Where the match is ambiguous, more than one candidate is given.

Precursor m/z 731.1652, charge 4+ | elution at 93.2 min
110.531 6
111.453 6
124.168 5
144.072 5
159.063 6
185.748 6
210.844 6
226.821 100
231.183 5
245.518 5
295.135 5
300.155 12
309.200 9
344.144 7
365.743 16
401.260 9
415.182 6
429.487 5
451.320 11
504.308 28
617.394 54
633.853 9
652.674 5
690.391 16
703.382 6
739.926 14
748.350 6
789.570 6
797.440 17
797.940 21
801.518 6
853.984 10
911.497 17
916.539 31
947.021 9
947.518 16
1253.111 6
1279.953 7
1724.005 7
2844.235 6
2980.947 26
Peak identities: [(617.394, "b3"), (916.539, "b6"), (504.308, "b2"), (797.940, "y11^2 isotope"), (797.440, "y11^2"), (911.497, "y13^2"), (690.391, "y9^2"), (947.518, "y14^2 isotope"), (739.926, "y10^2"), (300.155, "int. LAD"), (853.984, "y12^2"), (947.021, "y14^2"), (633.853, "y8^2"), (344.144, "int. DLD"), (801.518, "b5"), (415.182, "int. DLAD")]
Sequence: [+304.2071]-AQLLADLADLDVLSTEDLK[+304.2071]NR (0.99)
Modifications: a TMTpro tag on the N-terminus and a TMTpro tag on K19
Molecular formula: C115[13C]14H219N29[15N]4O42
Monoisotopic mass: 2920.6366 Da
Precursor error: -1.7 ppm
Share of listed intensity explained: 49%
Backbone bonds with an ion: 11 of 20
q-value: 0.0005
Precursor neutral mass: 2920.632 Da

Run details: Peptides were produced with trypsin as the protease. Acquisition instrument: Orbitrap Fusion Lumos.